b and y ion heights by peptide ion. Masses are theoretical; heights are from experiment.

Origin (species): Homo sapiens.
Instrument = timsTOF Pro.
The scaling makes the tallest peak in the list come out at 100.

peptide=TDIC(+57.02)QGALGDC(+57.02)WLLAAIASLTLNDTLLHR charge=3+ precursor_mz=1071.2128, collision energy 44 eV
-----
330.166 ... 40 "b3";
425.262 ... 10 "y3";
490.197 ... 21 "b4";
598.343 ... 19 "y10 2+";
618.255 ... 51 "b5";
641.859 ... 48 "y11 2+";
675.277 ... 38 "b6";
677.378 ... 44 "y12 2+";
746.314 ... 39 "b7";
754.421 ... 25 "y6";
769.438 ... 44 "y14 2+";
859.398 ... 32 "b8";
861.499 ... 44 "y16 2+";
868.464 ... 20 "y7";
981.548 ... 18 "y8";
1031.446 ... 17 "b10";
1082.595 ... 56 "y9";
1091.096 ... 39 "y19 2+";
1148.609 ... 100 "y20 2+";
1177.120 ... 72 "y21 2+";
1191.477 ... 31 "b11";
1195.679 ... 9 "y10";
1233.662 ... 32 "y22 2+";
1269.181 ... 15 "y23 2+";
1282.711 ... 22 "y11";
1297.692 ... 8 "y24 2+";
1353.749 ... 23 "y12";
1361.721 ... 40 "y25 2+";
1441.736 ... 40 "y26 2+";
1490.640 ... 18 "b13";
1537.870 ... 29 "y14";
1674.761 ... 35 "b15"
-----

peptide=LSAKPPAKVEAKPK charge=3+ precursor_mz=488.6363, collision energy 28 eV
-----
244.166 ... 57 "y2";
336.208 ... 71 "y6 2+";
372.261 ... 23 "y3";
400.255 ... 19 "b4";
443.298 ... 80 "y4";
484.300 ... 80 "y9 2+";
532.827 ... 78 "y10 2+";
572.340 ... 95 "y5";
594.361 ... 40 "b6";
596.874 ... 100 "y11 2+";
632.393 ... 48 "y12 2+";
665.398 ... 42 "b7";
671.409 ... 45 "y6";
675.909 ... 81 "y13 2+";
799.504 ... 32 "y7";
870.541 ... 16 "y8";
967.594 ... 38 "y9";
1064.646 ... 27 "y10"
-----

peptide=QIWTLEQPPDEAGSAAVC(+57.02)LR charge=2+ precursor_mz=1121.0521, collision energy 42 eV
-----
242.150 ... 65 "b2";
428.229 ... 66 "b3";
448.234 ... 16 "y3";
529.277 ... 13 "b4";
547.302 ... 53 "y4";
618.339 ... 88 "y5";
642.361 ... 13 "b5";
771.404 ... 100 "b6";
833.430 ... 50 "y8";
899.462 ... 59 "b7";
904.467 ... 13 "y9";
996.515 ... 56 "b8";
1208.595 ... 41 "b10";
1245.589 ... 15 "y12";
1342.642 ... 90 "y13";
1470.701 ... 51 "y14";
1599.743 ... 13 "y15"
-----

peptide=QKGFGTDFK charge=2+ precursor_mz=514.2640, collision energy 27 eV
-----
257.161 ... 51 "b2";
294.181 ... 84 "y2";
409.208 ... 32 "y3";
510.256 ... 72 "y4";
518.272 ... 72 "b5";
567.277 ... 81 "y5";
714.346 ... 14 "y6";
734.347 ... 100 "b7";
771.367 ... 42 "y7"
-----